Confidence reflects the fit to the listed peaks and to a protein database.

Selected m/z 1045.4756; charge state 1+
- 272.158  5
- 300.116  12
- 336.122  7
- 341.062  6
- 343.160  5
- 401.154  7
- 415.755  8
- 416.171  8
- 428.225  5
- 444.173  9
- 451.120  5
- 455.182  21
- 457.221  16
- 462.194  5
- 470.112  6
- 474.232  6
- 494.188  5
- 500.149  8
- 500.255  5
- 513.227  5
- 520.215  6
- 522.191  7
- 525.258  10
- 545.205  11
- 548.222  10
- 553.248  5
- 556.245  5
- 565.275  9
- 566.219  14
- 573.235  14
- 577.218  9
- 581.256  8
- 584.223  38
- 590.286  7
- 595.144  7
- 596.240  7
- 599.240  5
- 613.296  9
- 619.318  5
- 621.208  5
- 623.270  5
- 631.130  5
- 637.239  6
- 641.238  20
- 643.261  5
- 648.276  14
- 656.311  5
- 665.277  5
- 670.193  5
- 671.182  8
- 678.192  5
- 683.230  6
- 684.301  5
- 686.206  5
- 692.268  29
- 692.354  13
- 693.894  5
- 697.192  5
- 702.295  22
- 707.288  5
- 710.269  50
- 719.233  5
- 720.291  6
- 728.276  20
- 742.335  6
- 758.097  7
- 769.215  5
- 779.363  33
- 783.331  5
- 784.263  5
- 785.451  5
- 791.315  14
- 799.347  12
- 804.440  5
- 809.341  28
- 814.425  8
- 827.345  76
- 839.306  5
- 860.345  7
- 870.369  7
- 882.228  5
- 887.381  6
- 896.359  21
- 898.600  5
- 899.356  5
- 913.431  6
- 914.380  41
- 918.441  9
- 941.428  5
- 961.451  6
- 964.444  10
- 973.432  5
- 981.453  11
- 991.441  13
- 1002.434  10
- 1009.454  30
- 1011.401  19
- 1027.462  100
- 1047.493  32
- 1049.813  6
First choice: EHSTEGSVSL
Conf.: 99%
Alternatives: none found
Modifications: none | Formula: C42H68N12O19 | Calculated monoisotopic mass: 1044.4724 Da | Explained intensity: 41% | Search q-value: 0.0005 | Residues whose order the peaks leave open: E1-H2
Identified fragments:
692.354,y7+
779.363,y8+
455.182,b4+
584.223,b5+
641.238,b6+
728.276,b7+
827.345,b8+
914.380,b9+
566.219,b5-H2O+
710.269,b7-H2O+
809.341,b8-H2O+
896.359,b9-H2O+
799.347,a8+
1027.462,precursor-H2O+

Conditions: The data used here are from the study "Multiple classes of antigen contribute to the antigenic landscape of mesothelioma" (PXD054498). Organism: Homo sapiens. Conditions of this sample: material: pleural effusion cells; clinical group: epithelioid malignant pleural mesothelioma; extract: HLA class I peptides (W6/32 immunoprecipitation). Take into account that no protease digestion was applied to these peptides. Analysis was carried out on Bruker Daltonics timsTOF series.